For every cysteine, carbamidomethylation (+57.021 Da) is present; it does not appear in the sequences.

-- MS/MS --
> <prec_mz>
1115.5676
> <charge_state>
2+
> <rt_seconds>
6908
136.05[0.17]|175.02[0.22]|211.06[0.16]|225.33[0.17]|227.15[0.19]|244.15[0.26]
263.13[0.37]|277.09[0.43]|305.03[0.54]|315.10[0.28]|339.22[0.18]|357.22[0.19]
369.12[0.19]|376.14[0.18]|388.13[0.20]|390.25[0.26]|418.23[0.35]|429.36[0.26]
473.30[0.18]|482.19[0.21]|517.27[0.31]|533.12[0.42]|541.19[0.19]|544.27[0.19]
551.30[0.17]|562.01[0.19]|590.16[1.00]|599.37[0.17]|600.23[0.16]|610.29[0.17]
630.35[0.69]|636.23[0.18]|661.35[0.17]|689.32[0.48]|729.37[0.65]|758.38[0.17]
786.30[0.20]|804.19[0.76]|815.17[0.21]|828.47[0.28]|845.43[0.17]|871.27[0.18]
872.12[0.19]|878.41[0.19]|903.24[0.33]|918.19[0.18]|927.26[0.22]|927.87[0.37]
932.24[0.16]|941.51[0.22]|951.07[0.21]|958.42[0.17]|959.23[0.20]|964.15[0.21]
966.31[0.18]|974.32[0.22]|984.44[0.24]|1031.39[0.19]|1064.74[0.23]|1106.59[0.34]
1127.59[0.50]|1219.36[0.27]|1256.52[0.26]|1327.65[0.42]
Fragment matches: imm(Y) (136.05), y_1+ (175.02), a_2+ (277.09), b_2+ (305.03), y_3+ (388.13), a_3+ (390.25), b_3+ (418.23), y_4+ (517.27), b_4+ (533.12), b_5+ (590.16), y_5+ (630.35), a_6+ (661.35), b_6+ (689.32), y_6+ (729.37), b_7-H2O+ (786.30), b_7+ (804.19), y_7+ (828.47), b_8+ (903.24), y_8+ (941.51), b_9+ (974.32), parent-H2O++ (1106.59), y_10+ (1127.59), y_11+ (1256.52), y_12+ (1327.65)
Ranking:
  [+26.0157]-DYLDGVDVAEGELVVLENVR, 90%
Theoretical neutral mass: 2229.1165 Da | Precursor error: +1.9 ppm | Matched intensity: 54% | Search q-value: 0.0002 | Observed mass: 2229.121 Da

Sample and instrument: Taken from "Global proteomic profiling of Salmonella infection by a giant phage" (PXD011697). The sample was prepared from Salmonella phage SPN3US. Recorded for this sample: material: cells; medium: M9CA medium with glucose. Protein digestion was performed with trypsin. Measurements were performed with Orbitrap Fusion Lumos as the instrument. Fragment masses are of low resolution, good to about 0.5 m/z.